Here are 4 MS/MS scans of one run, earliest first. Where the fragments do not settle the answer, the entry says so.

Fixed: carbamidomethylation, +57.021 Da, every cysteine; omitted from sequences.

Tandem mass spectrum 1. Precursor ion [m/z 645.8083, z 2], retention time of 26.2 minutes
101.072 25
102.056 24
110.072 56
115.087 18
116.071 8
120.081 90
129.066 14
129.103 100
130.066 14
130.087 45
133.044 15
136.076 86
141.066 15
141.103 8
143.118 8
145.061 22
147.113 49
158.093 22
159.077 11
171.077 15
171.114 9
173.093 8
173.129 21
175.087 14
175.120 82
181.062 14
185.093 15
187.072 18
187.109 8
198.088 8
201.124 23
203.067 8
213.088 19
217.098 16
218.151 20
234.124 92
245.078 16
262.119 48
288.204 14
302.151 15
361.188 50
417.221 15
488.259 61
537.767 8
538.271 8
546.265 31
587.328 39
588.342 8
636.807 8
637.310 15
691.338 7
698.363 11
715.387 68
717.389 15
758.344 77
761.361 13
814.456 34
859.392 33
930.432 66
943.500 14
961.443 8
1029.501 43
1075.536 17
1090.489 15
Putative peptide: NFVATPDEQNR
Est. probability: 99%
Other candidates: n/a
PTMs: none; Precursor mass error: +1.6 ppm; Bond coverage: 7 of 10
Peaks accounted for:
- 101.072: imm(Q)
- 102.056: imm(E)
- 120.081: imm(F)
- 158.093: y1-NH3
- 175.120: y1
- 234.124: a2
- 262.119: b2
- 361.188: b3
- 417.221: y3
- 546.265: y4
- 636.807: prec-H2O 2+
- 758.344: y6
- 859.392: y7
- 930.432: y8
- 1029.501: y9

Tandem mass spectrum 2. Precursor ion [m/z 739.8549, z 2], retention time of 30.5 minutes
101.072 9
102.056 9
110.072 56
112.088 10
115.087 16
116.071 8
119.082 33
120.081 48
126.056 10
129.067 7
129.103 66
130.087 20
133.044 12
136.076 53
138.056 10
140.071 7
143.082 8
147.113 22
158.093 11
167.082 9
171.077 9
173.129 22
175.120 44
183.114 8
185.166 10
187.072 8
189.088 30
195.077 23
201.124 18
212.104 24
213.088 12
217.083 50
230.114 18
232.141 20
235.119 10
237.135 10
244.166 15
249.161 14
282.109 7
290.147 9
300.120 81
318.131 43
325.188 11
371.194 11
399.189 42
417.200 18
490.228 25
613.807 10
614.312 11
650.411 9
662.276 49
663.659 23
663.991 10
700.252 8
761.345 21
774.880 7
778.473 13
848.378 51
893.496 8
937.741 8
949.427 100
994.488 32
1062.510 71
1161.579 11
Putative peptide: SETVITSVGDEEGR
Est. probability: 99%
Other candidates: n/a
PTMs: none; Precursor mass error: +3.8 ppm; Bond coverage: 10 of 13
Peaks accounted for:
- 102.056: imm(E)
- 112.088: imm(R-NH3)
- 158.093: y1-NH3
- 173.129: int. TV-CO
- 175.120: y1
- 183.114: int. TV-H2O
- 187.072: int. EG
- 189.088: a2
- 201.124: int. TV
- 217.083: b2
- 232.141: y2
- 300.120: b3-H2O
- 318.131: b3
- 399.189: b4-H2O
- 417.200: b4
- 490.228: y4
- 662.276: y6
- 761.345: y7
- 848.378: y8
- 949.427: y9
- 1062.510: y10
- 1161.579: y11

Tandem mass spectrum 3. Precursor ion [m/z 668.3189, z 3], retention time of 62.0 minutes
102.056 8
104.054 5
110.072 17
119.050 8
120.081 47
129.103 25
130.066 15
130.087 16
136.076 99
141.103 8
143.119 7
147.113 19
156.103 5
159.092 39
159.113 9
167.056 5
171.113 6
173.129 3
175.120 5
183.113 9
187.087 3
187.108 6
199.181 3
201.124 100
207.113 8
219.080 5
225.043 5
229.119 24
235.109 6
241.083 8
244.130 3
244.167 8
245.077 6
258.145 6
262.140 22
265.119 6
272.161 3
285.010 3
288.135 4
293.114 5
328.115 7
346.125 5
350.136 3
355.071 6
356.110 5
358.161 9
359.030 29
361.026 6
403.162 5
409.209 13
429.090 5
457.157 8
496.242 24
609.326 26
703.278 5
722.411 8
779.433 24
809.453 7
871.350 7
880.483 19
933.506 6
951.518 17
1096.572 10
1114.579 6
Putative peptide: DLEEDTWYATGILSFDK
Est. probability: 99%
Other candidates: n/a
PTMs: none; Precursor mass error: +7.0 ppm; Bond coverage: 13 of 16
Peaks accounted for:
- 102.056: imm(E)
- 120.081: imm(F)
- 129.103: y1-H2O
- 130.087: y1-NH3
- 136.076: imm(Y)
- 143.119: int. GI-CO
- 147.113: y1
- 159.092: imm(W)
- 171.113: int. GI
- 201.124: a2
- 207.113: int. YA-CO
- 229.119: b2
- 235.109: int. YA
- 244.130: y2-H2O
- 245.077: int. ED
- 262.140: y2
- 272.161: int. TGI
- 288.135: int. TW
- 328.115: int. EDT-H2O
- 346.125: int. EDT
- 350.136: int. SFD
- 358.161: b3
- 403.162: int. DTW
- 409.209: y3
- 496.242: y4
- 609.326: y5
- 703.278: b6
- 722.411: y6
- 779.433: y7
- 871.350: b7-H2O
- 880.483: y8
- 933.506: y9-H2O
- 951.518: y9
- 1096.572: y10-H2O
- 1114.579: y10

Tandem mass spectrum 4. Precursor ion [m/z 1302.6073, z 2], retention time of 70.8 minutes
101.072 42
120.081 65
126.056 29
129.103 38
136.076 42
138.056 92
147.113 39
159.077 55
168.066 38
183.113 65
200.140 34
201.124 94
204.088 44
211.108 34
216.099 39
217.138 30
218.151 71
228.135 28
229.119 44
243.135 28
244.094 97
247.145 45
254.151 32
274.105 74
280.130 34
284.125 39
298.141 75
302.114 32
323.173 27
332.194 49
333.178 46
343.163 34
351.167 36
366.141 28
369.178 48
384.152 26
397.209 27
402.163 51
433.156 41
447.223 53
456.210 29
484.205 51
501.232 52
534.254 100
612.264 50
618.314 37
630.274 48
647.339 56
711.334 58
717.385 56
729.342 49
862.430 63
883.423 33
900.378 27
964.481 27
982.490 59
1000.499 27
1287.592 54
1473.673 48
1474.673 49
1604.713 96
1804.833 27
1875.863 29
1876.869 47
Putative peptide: EVSADQVATVMWDYFSQLSNN(+0.98)AK
Est. probability: 50%
Other candidates: EVSADQVATVMWDYFSQLSN(+0.98)NAK (confidence 45%)
Too few site-determining ions to place the modification firmly.
Peaks accounted for under the best match:
- 101.072: imm(Q)
- 120.081: imm(F)
- 129.103: y1-H2O
- 136.076: imm(Y)
- 147.113: y1
- 159.077: int. SA
- 200.140: y2-H2O
- 201.124: a2
- 211.108: b2-H2O
- 216.099: int. SQ
- 218.151: y2
- 228.135: int. QV
- 229.119: b2
- 244.094: int. DQ
- 274.105: int. SAD
- 298.141: b3-H2O
- 302.114: int. WD
- 333.178: y3
- 343.163: int. DQV
- 369.178: b4-H2O
- 402.163: int. SADQ
- 433.156: int. MWD
- 447.223: y4
- 484.205: b5-H2O
- 534.254: y5
- 612.264: b6-H2O
- 630.274: b6
- 647.339: y6
- 711.334: b7-H2O
- 729.342: b7
- 862.430: y8
- 883.423: b9-H2O
- 982.490: b10-H2O
- 1000.499: b10
- 1287.592: y11
- 1473.673: y12
- 1474.673: y12 M+1
- 1604.713: y13
- 1804.833: y15
- 1875.863: y16
- 1876.869: y16 M+1

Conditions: The sample material stems from Homo sapiens. Fragmentation: HCD.